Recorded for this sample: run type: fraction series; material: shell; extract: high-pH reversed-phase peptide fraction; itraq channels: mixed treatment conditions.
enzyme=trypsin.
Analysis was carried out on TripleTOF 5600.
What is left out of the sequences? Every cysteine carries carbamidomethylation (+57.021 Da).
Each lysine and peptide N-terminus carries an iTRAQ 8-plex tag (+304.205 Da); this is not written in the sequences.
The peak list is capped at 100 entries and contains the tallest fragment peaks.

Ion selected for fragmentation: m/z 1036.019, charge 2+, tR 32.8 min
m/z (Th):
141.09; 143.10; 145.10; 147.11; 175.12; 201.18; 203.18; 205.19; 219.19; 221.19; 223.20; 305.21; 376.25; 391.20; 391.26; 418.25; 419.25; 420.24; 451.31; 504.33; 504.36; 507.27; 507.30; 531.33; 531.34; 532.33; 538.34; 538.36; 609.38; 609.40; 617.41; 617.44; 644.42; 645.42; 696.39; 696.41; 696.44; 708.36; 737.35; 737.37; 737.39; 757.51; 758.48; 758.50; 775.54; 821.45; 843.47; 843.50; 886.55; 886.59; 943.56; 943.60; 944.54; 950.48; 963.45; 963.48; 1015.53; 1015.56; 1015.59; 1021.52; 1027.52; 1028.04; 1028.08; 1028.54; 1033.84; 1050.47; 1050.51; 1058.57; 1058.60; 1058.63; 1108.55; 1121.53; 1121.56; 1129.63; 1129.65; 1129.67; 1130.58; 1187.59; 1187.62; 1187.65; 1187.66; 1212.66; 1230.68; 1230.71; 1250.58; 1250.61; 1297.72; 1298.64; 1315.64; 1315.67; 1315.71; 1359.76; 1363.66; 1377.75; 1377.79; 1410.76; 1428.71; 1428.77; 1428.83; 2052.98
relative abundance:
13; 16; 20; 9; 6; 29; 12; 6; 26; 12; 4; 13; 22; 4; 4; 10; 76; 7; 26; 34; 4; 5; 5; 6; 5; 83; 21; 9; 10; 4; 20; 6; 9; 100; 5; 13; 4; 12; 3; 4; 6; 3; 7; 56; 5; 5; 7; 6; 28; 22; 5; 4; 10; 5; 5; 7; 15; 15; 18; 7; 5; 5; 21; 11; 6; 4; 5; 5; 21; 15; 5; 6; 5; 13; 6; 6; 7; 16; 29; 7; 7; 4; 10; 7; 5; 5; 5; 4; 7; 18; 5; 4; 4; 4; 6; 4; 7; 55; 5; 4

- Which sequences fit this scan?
  AMSNIEASPEGFNMLR
Match confidence: very strong
Other possibilities: none in contention

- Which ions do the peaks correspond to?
  y3 = 419.25, b1 = 376.25, b9-H2O = 1187.59, b4 = 708.36, y8 = 963.48, b7 = 1021.52, y10 = 1121.53, y1 = 175.12, b5 = 821.45, y9 = 1050.51, b2 = 507.30, b8 = 1108.55, precursor-NH3^2 = 1027.52, b6 = 950.48, y11 = 1250.58, y6 = 737.37, y12 = 1363.66